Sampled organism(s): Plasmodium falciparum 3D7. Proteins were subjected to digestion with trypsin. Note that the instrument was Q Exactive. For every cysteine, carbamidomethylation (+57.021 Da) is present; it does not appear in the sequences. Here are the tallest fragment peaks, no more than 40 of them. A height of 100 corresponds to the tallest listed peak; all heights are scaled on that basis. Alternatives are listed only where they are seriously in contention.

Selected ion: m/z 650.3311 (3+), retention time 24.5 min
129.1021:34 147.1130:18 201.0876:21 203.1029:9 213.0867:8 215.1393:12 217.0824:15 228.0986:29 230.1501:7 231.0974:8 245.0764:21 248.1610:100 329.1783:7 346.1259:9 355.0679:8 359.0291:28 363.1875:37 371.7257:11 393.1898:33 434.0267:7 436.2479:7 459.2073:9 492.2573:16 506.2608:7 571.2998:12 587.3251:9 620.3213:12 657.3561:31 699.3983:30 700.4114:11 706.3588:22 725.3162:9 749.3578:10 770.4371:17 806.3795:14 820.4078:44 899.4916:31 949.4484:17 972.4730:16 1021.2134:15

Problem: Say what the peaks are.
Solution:
* 147.1130 = y1+
* 248.1610 = y2+
* 363.1875 = y3+
* 706.3588 = y6+
* 820.4078 = y7+
* 949.4484 = y8+
* 129.1021 = b2++
* 699.3983 = b6+
* 770.4371 = b7+
* 899.4916 = b8+
* 230.1501 = y2-H2O+
* 492.2573 = b9-NH3++
* 201.0876 = EA internal
* 203.1029 = ET-CO internal
* 213.0867 = ET-H2O internal
* 215.1393 = TL internal
* 217.0824 = N[+0.9840]T internal
* 231.0974 = ET internal
* 245.0764 = EN[+0.9840] internal
* 346.1259 = EN[+0.9840]T internal
* 459.2073 = TLEN[+0.9840] internal

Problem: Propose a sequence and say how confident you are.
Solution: KKEAEIAETENTLEN[+0.9840]TK - 0.99

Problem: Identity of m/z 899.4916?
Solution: m/z 899.4916 corresponds to b8+, i.e. the first 8 residues (KKEAEIAE), charge 1+.

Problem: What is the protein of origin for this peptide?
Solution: Merozoite surface protein 1 (MSP1, Q8I0U8), residues 1116 to 1132.

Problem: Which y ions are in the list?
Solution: y1, y2, y3, y6, y7 and y8.